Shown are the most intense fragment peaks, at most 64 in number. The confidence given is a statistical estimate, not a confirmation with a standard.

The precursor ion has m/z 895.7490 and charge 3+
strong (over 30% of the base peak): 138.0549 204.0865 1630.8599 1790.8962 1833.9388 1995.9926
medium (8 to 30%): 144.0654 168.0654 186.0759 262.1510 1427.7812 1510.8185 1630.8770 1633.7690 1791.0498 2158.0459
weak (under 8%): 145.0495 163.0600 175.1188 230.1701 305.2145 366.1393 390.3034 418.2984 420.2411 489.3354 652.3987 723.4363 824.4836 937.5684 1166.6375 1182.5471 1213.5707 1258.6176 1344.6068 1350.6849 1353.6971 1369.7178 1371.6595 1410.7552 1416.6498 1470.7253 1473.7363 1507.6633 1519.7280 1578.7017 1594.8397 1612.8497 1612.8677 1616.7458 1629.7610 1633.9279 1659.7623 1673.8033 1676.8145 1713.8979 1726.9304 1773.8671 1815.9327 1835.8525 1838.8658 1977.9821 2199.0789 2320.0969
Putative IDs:
  [TMTpro]-LAYATIN[Glycan:HexNAc3Hex4]DSR (prob. 90%)
Mods: a TMTpro tag on the N-terminus and an N-glycan of composition HexNAc3Hex4 on N7
Formula: C104[13C]7H182N18[15N]2O55
Calculated monoisotopic mass: 2684.2235 Da
Mass error: +0.6 ppm
Matched intensity: 68%
Bonds covered: 8 of 9
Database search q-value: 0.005
Protein: A-type potassium channel modulatory protein DPP6 (Dpp6, P46101)
Position in protein: 307-316
Organism: Rattus norvegicus
Precursor neutral mass: 2684.225 Da
Residues the ladder does not order: N7-D8
Matched peaks: oxonium HexNAc fragment at 138.05; oxonium HexNAc fragment at 144.07; oxonium HexNAc-2H2O at 168.07; y1 at 175.12; oxonium HexNAc-H2O at 186.08; oxonium HexNAc at 204.09; y2 at 262.15; tag ion at 305.21; oxonium HexHexNAc at 366.14; a1 at 390.30; b1 at 418.30; b2 at 489.34; b3 at 652.40; b4 at 723.44; b5 at 824.48; b6 at 937.57; b8 at 1166.64; Y0 at 1427.78; Y1 at 1630.86; Y2 at 1833.94; Y3 at 1995.99; Y4 at 2158.05; Y5 at 2320.10

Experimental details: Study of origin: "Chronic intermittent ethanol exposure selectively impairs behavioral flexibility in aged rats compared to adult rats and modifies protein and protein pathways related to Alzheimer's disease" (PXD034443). Organism of origin: Rattus norvegicus. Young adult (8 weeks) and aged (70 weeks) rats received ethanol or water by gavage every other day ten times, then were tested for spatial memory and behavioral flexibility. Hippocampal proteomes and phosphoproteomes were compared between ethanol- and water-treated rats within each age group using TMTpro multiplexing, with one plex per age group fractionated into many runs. Sample details: material: hippocampus; time: aged (70 weeks old at start); tmt mix: ethanol gavage and water gavage rats; fraction: 1. Enzyme: trypsin. The measurements were made on Q Exactive HF.